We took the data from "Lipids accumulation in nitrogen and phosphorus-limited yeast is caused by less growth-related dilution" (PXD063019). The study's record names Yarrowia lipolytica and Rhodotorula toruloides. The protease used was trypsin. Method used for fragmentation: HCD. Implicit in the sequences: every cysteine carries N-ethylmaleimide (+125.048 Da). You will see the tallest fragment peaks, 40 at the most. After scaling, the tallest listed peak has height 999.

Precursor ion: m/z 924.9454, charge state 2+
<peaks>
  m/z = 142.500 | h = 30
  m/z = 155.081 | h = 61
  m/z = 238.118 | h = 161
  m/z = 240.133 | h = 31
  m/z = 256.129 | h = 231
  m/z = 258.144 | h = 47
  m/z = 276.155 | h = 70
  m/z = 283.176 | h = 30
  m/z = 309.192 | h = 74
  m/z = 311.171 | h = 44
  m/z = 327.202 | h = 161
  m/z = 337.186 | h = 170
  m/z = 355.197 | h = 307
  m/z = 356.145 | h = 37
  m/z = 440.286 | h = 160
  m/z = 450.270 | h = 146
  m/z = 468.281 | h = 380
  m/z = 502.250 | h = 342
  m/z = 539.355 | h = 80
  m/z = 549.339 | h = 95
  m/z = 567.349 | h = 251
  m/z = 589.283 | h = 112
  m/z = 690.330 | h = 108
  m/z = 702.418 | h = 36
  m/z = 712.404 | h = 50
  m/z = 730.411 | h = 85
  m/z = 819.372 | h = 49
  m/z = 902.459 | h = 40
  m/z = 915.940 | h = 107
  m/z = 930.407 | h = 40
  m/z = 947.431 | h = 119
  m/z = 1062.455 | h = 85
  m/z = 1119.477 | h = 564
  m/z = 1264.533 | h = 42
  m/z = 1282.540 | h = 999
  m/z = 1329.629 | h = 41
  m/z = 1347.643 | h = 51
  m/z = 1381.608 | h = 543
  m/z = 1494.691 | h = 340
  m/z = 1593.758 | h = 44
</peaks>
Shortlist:
  PGTVLVYGDQETSPEEK (confident)
Modified residues: none
Elemental formula: C80H125N19O31
Theoretical neutral mass: 1847.8789 Da
Observed mass: 1847.876 Da
Order not fixed by the main ion series: P1-G2, P14-E15, E16-K17
Fragment ions: 276.155 y(2) +EK, 502.250 y(4) +PE, 589.283 y(5) +S, 690.330 y(6) +T, 819.372 y(7) +E, 947.431 y(8) +Q, 1062.455 y(9) +D, 1119.477 y(10) +G, 1282.540 y(11) +Y, 1381.608 y(12) +V, 1494.691 y(13) +L, 1593.758 y(14) +V, 155.081 b(2) +PG, 256.129 b(3) +T, 355.197 b(4) +V, 468.281 b(5) +L, 567.349 b(6) +V, 730.411 b(7) +Y, 902.459 b(9) +GD, 1347.643 b(13), 258.144 y(2)-H2O, 930.407 y(8)-NH3, 1264.533 y(11)-H2O, 238.118 b(3)-H2O, 337.186 b(4)-H2O, 450.270 b(5)-H2O, 549.339 b(6)-H2O, 712.404 b(7)-H2O, 1329.629 b(13)-H2O, 327.202 a(4), 440.286 a(5), 539.355 a(6), 702.418 a(7), 915.940 precursor-H2O^2, 356.145 int. PEE